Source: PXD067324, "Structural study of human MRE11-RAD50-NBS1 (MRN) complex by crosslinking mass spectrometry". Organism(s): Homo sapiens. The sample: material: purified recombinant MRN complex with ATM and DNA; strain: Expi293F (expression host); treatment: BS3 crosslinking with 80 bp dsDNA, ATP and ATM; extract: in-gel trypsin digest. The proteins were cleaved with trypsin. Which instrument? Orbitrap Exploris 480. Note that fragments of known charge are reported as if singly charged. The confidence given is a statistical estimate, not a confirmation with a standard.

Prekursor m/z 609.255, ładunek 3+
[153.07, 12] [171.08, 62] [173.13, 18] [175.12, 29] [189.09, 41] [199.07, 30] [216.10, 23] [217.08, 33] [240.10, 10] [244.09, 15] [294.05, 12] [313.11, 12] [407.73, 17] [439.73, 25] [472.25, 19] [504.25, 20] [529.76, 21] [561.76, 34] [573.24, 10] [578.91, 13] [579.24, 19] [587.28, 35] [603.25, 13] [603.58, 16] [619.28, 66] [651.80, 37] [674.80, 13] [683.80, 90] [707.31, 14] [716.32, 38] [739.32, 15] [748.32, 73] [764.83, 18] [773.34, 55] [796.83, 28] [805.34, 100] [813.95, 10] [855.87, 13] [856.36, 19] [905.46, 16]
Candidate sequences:
  N[Deamidated]TNEEDDEVREAM[Oxidation]TR - confident
Mods: deamidation on N1 and oxidation on M13
Elemental formula: C69H112N22O34S
Monoisotopic mass: 1824.7432 Da
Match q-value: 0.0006
Source protein: Double-strand break repair protein MRE11 (MRE11, P49959)
Observed mass: 1824.743 Da
Fragment assignments:
[153.07, 12](?) [171.08, 62](?) [173.13, 18](?) [175.12, 29](y1) [189.09, 41](a2) [199.07, 30](b2-H2O) [216.10, 23](int. TN) [217.08, 33](b2) [240.10, 10](?) [244.09, 15](int. NE) [294.05, 12](?) [313.11, 12](b3-H2O) [407.73, 17](y7-CH4SO^2) [439.73, 25](y7^2) [472.25, 19](y8-CH4SO^2) [504.25, 20](y8^2) [529.76, 21](y9-CH4SO^2) [561.76, 34](y9^2) [573.24, 10](?) [578.91, 13](?) [579.24, 19](?) [587.28, 35](y10-CH4SO^2) [603.25, 13](precursor-H2O^3) [603.58, 16](precursor-NH3^3) [619.28, 66](y10^2) [651.80, 37](y11-CH4SO^2) [674.80, 13](y11-H2O^2) [683.80, 90](y11^2) [707.31, 14](?) [716.32, 38](y12-CH4SO^2) [739.32, 15](y12-H2O^2) [748.32, 73](y12^2) [764.83, 18](?) [773.34, 55](y13-CH4SO^2) [796.83, 28](y13-NH3^2) [805.34, 100](y13^2) [813.95, 10](?) [855.87, 13](y14^2) [856.36, 19](y14^2 iso1) [905.46, 16](?)